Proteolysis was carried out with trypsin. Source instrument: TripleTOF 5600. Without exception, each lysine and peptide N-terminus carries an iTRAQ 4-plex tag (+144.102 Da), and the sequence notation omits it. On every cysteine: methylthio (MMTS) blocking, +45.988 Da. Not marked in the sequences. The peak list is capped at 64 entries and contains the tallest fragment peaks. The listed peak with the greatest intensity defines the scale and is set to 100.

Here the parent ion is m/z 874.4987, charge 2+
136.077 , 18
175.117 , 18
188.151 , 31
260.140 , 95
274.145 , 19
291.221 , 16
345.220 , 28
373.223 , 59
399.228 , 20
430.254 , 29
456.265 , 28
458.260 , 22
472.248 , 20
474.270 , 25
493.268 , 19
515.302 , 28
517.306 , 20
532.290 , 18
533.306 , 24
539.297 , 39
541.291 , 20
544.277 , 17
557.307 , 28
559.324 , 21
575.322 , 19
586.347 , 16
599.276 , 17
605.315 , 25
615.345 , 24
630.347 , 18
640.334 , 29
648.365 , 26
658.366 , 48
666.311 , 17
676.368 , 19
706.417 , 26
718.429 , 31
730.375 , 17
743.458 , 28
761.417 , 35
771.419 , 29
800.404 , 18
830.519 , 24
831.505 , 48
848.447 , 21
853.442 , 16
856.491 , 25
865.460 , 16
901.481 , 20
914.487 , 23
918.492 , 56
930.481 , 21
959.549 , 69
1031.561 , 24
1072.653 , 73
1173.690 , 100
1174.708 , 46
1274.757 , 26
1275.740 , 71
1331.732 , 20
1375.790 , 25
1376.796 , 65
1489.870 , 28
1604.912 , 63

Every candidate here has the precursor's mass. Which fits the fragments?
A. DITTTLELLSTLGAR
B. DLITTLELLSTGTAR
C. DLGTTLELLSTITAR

A
b and y ions matched: 15 for A, 5 for B and 5 for C.

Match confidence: 99%
Identified fragments:
y1 175.117
y5 517.306
y8 830.519
y9 959.549
y10 1072.653
y11 1173.690
y12 1274.757
y13 1375.790
b1 260.140
b2 373.223
b3 474.270
b4 575.322
b5 676.368
b7 918.492
b8 1031.561
y4-NH3 399.228
b3-H2O 456.265
b4-H2O 557.307
b5-H2O 658.366
a2 345.220